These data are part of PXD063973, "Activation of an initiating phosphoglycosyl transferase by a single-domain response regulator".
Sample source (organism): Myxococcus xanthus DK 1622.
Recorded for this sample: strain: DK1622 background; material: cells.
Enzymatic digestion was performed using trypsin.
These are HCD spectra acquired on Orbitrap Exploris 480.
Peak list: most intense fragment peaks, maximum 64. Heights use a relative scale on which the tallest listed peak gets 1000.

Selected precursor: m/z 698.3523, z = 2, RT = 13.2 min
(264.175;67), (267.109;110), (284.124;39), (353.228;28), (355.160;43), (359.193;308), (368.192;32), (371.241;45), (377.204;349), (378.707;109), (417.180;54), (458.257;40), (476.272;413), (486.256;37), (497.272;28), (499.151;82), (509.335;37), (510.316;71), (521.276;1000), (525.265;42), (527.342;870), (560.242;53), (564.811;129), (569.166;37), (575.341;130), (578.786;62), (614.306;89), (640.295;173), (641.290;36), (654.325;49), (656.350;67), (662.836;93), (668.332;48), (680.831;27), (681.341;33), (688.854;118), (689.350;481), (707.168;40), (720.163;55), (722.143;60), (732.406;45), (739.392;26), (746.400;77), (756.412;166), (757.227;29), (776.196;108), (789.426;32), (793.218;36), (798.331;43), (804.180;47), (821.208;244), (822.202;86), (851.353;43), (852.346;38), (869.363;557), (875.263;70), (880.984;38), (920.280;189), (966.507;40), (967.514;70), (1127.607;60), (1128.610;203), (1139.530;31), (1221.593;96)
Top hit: APAN[+0.9840]GLDNDPVRR
Certainty: 0.99
PTMs: deamidation on N4
Calculated monoisotopic mass: 1394.6902 Da
Precursor error: -0.1 ppm
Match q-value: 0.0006
Source protein: FHA domain protein (MXAN_3104, Q1D7R6)
Precursor neutral mass: 1394.690 Da
Order taken from the database: G5-L6, N8-D9, P10-R12
Fragment ions:
int(PAN[+0.9840]): 284.124
int(PVR): 353.228
b4: 355.160
y6++: 378.707
a6: 497.272
y4-NH3: 510.316
y9++: 521.276
b6: 525.265
y4: 527.342
y10++: 578.786
y11++: 614.306
b7: 640.295
y12-NH3++: 654.325
y12++: 662.836
precursor-H2O++: 689.350
y6-NH3: 739.392
y6: 756.412
b9-H2O: 851.353
b9-NH3: 852.346
b9: 869.363
y8-H2O: 966.507
y10-NH3: 1139.530
b12: 1221.593